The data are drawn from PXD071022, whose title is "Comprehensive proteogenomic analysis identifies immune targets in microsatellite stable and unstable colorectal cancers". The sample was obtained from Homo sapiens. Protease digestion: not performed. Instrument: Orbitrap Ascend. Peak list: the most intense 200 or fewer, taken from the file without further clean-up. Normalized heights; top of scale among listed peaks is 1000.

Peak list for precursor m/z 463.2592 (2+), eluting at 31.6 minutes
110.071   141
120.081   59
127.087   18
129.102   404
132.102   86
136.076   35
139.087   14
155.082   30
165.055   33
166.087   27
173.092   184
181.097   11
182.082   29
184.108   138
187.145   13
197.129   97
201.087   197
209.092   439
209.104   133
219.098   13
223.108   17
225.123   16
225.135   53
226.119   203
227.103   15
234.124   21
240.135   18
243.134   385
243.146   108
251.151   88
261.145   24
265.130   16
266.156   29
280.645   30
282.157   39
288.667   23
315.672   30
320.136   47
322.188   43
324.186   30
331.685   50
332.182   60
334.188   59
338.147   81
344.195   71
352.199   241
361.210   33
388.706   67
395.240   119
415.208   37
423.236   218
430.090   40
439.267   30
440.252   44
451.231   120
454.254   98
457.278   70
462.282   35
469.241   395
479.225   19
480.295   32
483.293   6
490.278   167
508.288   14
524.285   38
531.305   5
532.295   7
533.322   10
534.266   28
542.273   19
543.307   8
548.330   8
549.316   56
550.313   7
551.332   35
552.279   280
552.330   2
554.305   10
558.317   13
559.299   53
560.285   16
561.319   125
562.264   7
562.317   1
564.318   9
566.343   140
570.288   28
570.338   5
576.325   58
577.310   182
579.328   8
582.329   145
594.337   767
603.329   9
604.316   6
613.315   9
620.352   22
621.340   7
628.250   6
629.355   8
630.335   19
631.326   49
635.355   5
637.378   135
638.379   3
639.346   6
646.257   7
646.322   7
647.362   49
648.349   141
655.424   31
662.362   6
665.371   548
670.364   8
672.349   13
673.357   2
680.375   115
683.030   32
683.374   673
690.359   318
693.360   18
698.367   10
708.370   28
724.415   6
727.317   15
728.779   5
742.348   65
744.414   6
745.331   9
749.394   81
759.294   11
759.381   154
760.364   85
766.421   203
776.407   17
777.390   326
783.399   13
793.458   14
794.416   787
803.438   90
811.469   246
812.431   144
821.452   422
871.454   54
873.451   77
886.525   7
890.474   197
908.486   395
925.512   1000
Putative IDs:
1. NKTIHAEL	0.99
Chemical formula: C40H68N12O13 | Monoisotopic mass: 924.5029 Da | Mass error: +1.0 ppm | Share of listed intensity explained: 62% | Bonds covered: 7 of 7 | Protein: Peptidyl-prolyl cis-trans isomerase FKBP8 (FKBP8, Q14318) | Taxon: Homo sapiens | Measured neutral mass: 924.504 Da
What each peak is: 925.512 is precursor; 794.416 is b7; 594.337 is b5; 683.374 is y6; 665.371 is b6; 469.241 is y4; 243.134 is y2-H2O; 777.390 is b7-NH3; 811.469 is y7; 352.199 is TIH internal; 423.236 is TIHA internal; 226.119 is b2-NH3; 766.421 is a7; 201.087 is AE internal; 173.092 is AE-CO internal; 577.310 is b5-NH3; 582.329 is y5; 110.071 is imm. H; 648.349 is b6-NH3; 566.343 is a5; 637.378 is a6; 209.104 is HA internal; 451.231 is y4-H2O; 243.146 is b2; 454.254 is precursor-H2O++; 251.151 is IH internal; 132.102 is y1; 338.147 is HAE internal; 344.195 is b3; 457.278 is b4; 388.706 is b7-H2O++; 332.182 is y3; 334.188 is TIH-H2O internal; 576.325 is b5-H2O; 225.135 is b2-H2O; 647.362 is b6-H2O; 320.136 is HAE-H2O internal; 440.252 is b4-NH3; 322.188 is IHA internal; 480.295 is KTIH internal; 324.186 is b6-H2O++; 439.267 is b4-H2O; 261.145 is y2; 288.667 is b5-H2O++; 776.407 is b7-H2O; 793.458 is y7-H2O; 564.318 is y5-H2O; 638.379 is a6 isotope